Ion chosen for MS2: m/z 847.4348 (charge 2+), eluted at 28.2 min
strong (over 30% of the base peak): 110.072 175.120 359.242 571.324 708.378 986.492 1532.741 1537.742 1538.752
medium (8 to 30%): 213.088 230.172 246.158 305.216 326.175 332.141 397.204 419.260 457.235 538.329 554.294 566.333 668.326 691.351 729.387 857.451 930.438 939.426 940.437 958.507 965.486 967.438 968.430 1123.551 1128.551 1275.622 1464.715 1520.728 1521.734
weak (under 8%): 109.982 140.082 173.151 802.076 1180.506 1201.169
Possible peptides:
- [+304.2071]-NFYQEHPDLAR	almost certain, 99%
Molecular formula: C70[13C]7H113N19[15N]2O22
Monoisotopic mass: 1692.8545 Da
Error: +0.3 ppm
Measured neutral mass: 1692.855 Da
Residues the ladder does not order: P7-D8
Fragment annotation:
* 175.120 = y1 +R
* 246.158 = y2 +A
* 359.242 = y3 +L
* 571.324 = y5 +PD
* 708.378 = y6 +H
* 965.486 = y8 +QE
* 1128.551 = y9 +Y
* 1275.622 = y10 +F
* 419.260 = b1 +[+304.2071]-N
* 566.333 = b2 +F
* 729.387 = b3 +Y
* 857.451 = b4 +Q
* 986.492 = b5 +E
* 1123.551 = b6 +H
* 668.326 = b8^2 +PD
* 457.235 = y4-NH3
* 554.294 = y5-NH3
* 691.351 = y6-NH3
* 538.329 = a2
* 958.507 = a5
* 213.088 = PD internal
* 326.175 = PDL internal
* 110.072 = imm. H
* 305.216 = tag ion

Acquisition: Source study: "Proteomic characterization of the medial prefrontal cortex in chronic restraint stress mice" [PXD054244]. In terms of species, the sample is from Mus musculus. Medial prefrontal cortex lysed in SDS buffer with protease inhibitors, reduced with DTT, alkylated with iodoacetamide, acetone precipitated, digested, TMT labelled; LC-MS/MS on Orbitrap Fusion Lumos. Conditions of this sample: material: medial prefrontal cortex. Digestion of the proteins employed trypsin. Which instrument? Orbitrap Fusion Lumos.